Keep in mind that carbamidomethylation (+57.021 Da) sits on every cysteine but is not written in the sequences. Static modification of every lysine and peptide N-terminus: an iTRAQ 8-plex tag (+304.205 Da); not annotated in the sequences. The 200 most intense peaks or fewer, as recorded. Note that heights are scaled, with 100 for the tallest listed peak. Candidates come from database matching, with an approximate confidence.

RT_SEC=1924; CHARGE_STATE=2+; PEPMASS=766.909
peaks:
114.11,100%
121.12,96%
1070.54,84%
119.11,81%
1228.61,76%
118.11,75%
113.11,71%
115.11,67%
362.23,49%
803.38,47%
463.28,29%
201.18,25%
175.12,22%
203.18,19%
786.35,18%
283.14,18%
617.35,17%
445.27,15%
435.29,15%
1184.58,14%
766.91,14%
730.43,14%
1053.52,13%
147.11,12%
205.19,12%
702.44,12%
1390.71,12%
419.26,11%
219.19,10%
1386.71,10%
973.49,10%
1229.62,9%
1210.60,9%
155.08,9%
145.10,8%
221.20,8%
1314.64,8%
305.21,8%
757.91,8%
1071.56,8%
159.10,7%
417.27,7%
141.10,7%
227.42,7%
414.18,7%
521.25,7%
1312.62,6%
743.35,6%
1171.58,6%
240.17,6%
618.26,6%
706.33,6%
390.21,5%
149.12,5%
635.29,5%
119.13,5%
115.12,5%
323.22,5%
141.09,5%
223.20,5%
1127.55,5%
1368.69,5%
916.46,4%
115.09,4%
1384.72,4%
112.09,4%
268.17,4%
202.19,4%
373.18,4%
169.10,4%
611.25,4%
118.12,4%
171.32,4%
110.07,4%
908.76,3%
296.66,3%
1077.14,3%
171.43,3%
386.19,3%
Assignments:
175.12 y1
390.21 y4
521.25 y5
635.29 y6
706.33 y7
803.38 y8
916.46 y9
973.49 y10
1070.54 y11
1171.58 y12
362.23 b1
463.28 b2
617.35 b4
730.43 b5
373.18 y4-NH3
618.26 y6-NH3
786.35 y8-NH3
1053.52 y11-NH3
445.27 b2-H2O
435.29 a2
702.44 a5
757.91 p-H2O(2+)
766.91 p(2+)
155.08 internal-PG
169.10 internal-PA
283.14 internal-PAN
112.09 Imm-R-NH3
113.11 tag reporter
114.11 tag reporter
115.11 tag reporter
115.12 tag reporter
118.11 tag reporter
118.12 tag reporter
119.11 tag reporter
121.12 tag reporter
Hits:
#1 GTPGIPANMGGTR [99%]
PTMs: only the fixed ones
Chemical formula: C57[13C]7H109N20[15N]O20S
Monoisotopic mass: 1531.8084 Da
Intensity explained: 71%
Bonds covered: 10 of 12
Observed mass: 1531.803 Da
Order taken from the database: G10-T12

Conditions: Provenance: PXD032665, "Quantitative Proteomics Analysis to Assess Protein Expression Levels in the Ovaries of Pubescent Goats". Species of origin: Capra hircus. Recorded for this sample: strain: Anhui white goat; material: ovary; itraq mix: prepubertal and pubertal ovaries. Cleavage enzyme: trypsin. Spectra from Q Exactive HF.